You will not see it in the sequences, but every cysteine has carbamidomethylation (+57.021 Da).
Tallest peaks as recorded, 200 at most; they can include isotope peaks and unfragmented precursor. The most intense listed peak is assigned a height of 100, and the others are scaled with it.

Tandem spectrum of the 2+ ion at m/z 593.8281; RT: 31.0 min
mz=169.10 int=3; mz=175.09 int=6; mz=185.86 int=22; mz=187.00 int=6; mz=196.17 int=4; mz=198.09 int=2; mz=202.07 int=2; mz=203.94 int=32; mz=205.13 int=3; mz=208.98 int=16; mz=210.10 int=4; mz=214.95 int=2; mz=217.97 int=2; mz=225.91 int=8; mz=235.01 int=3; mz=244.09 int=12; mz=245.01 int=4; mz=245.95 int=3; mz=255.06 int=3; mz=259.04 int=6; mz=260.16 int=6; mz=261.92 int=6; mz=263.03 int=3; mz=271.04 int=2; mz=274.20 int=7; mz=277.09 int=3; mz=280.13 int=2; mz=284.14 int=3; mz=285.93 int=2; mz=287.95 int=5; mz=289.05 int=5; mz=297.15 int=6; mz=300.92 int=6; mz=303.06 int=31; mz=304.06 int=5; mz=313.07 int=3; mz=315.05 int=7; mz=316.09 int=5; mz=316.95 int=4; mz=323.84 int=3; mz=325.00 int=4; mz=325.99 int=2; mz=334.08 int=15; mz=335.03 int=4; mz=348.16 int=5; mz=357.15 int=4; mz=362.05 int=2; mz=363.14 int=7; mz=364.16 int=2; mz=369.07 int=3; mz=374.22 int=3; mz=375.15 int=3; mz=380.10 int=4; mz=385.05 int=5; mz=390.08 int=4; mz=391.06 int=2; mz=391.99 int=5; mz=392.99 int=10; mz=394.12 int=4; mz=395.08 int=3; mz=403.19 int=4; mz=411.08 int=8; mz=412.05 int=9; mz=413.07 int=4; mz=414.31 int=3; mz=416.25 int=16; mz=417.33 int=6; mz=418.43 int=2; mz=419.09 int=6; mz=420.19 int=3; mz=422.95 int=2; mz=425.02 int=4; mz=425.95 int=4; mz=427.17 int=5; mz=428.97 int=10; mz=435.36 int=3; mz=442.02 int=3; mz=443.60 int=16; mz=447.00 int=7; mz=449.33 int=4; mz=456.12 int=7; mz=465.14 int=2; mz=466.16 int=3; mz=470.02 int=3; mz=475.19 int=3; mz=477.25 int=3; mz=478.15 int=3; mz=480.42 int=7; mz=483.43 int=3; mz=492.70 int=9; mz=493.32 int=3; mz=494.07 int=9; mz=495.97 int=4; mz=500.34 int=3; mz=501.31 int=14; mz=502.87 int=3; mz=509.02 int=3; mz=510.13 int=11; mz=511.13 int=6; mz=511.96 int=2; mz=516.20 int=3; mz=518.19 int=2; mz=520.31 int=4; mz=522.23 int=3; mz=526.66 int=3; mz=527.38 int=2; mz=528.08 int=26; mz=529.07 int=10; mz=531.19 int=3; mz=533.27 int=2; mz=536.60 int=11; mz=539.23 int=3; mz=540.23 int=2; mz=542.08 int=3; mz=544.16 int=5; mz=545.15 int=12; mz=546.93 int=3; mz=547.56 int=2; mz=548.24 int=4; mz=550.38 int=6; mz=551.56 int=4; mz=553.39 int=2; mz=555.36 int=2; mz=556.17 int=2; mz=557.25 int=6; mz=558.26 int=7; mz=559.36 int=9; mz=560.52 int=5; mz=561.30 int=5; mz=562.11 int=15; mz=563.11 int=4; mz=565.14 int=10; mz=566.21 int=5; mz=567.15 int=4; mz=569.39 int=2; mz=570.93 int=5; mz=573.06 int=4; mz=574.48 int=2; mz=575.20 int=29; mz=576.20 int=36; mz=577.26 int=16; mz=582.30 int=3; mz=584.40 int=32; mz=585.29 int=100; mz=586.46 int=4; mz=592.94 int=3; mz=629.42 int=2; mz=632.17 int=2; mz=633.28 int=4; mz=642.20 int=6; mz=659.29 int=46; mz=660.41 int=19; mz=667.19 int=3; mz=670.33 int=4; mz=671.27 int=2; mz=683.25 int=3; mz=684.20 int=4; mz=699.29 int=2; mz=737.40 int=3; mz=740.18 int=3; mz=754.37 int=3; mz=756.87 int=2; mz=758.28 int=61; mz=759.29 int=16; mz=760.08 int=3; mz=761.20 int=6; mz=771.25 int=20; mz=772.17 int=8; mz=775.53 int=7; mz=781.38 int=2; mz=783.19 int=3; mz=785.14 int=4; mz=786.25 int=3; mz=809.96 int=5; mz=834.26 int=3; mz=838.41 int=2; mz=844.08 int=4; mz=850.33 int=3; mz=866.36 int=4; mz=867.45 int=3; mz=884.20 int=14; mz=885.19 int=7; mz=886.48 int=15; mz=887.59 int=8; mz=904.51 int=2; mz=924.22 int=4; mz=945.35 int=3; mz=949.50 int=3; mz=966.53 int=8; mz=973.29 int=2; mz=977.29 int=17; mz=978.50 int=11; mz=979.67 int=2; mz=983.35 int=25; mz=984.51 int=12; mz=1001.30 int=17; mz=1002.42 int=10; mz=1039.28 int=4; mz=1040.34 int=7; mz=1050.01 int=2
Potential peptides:
  NADKVNEIVGK - high, 99%
Elemental formula: C50H87N15O18 | Matched intensity: 38% | Backbone bonds with an ion: 9 of 10 | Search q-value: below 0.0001 | Protein match: Cell division protein DedD (dedD, P09549) | Protein positions: 153-163 | Protein's organism: Escherichia coli | Order not fixed by the main ion series: G10-K11
Fragment annotation:
mz,ion
203.94,y2+
303.06,y3+
416.25,y4+
545.15,y5+
659.29,y6+
758.28,y7+
886.48,y8+
443.60,y8++
1001.30,y9+
501.31,y9++
536.60,y10++
185.86,b2+
300.92,b3+
428.97,b4+
528.08,b5+
771.25,b7+
884.20,b8+
983.35,b9+
411.08,b4-H2O+
412.05,b4-NH3+
510.13,b5-H2O+
584.40,precursor-H2O++
417.33,y4+ isotope
529.07,b5+ isotope
660.41,y6+ isotope
759.29,y7+ isotope
772.17,b7+ isotope
885.19,b8+ isotope
887.59,y8+ isotope
984.51,b9+ isotope
1002.42,y9+ isotope

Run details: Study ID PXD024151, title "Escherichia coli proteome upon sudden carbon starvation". Sample source (organism): Escherichia coli. enzyme=trypsin. Spectra were acquired by CID fragmentation; the instrument was LTQ Orbitrap Elite. MS2 resolution: low (0.5 m/z tolerance).